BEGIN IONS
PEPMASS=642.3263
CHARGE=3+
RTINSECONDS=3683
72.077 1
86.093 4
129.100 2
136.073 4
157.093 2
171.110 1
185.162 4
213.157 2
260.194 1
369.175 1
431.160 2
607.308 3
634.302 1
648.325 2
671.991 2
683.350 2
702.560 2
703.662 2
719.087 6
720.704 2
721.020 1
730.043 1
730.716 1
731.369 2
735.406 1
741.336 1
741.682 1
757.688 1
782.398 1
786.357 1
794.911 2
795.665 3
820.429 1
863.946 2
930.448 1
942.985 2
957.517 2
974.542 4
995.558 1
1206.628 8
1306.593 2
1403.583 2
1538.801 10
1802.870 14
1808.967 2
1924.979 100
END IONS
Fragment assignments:
  607.308 y5
  735.406 y6 +K
  995.558 y8 +FL
  1538.801 y13
  820.429 y14^2 +T
  863.946 y15^2 +S
  369.175 b4-H2O
  171.110 a2
  1924.979 precursor
Possible peptides:
1. TPSTPSMDIFLKPEYAK, high
Molecular formula: C88H137N19O27S
Backbone bonds with an ion: 6 of 16
Source protein: DNA-directed RNA polymerase subunit Rpo1C (rpo1C, A0A1R4A8L7)
Residues: 248-264
Species: Cuniculiplasma divulgatum
Measured neutral mass: 1923.957 Da
Order taken from the database: T1-P2, P5-I9, F10-L11, P13-K17

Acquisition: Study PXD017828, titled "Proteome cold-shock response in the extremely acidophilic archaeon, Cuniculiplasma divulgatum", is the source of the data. organism=Cuniculiplasma divulgatum. Conditions of this sample: strain: S5 (JCM 30642T); material: cells; medium: modified DSMZ medium 88. Digestion enzyme: trypsin.